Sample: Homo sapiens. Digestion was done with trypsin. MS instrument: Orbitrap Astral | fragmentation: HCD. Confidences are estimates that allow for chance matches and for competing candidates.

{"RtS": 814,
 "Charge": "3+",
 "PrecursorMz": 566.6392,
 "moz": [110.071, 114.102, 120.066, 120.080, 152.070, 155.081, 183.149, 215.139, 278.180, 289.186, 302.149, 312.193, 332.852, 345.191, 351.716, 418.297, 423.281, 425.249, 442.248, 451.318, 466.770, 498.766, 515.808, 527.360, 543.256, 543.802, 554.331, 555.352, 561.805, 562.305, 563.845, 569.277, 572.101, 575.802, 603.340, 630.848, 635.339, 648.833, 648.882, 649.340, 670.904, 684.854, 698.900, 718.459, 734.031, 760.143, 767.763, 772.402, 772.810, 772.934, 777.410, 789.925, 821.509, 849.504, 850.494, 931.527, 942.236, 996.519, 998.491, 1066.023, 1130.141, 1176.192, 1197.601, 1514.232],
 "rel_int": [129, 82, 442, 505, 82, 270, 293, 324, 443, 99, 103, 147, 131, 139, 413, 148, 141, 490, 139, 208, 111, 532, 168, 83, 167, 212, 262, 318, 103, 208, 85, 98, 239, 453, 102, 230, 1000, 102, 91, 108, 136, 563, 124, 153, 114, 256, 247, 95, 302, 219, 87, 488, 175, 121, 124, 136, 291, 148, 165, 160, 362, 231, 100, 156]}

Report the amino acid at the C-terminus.
Residue: threonine (T).

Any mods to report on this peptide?
Yes, record a TMTpro tag on the N-terminus and oxidation on M5.

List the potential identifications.
[TMTpro]-LHFFM[Oxidation]PGFAPLT (98%)

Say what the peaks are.
110.071 is imm(H) | 120.066 is y1 | 120.080 is imm(F) | 155.081 is int PG | 215.139 is y2-18 | 278.180 is b2(2+) | 302.149 is int PGF | 312.193 is y3-18 | 351.716 is b3(2+) | 418.297 is b1 | 425.249 is b4(2+) | 498.766 is b5(2+) | 527.360 is a2 | 555.352 is b2 | 575.802 is b7(2+) | 649.340 is b8(2+) | 684.854 is b9(2+) | 789.925 is b11(2+) | 849.504 is b4 | 996.519 is b5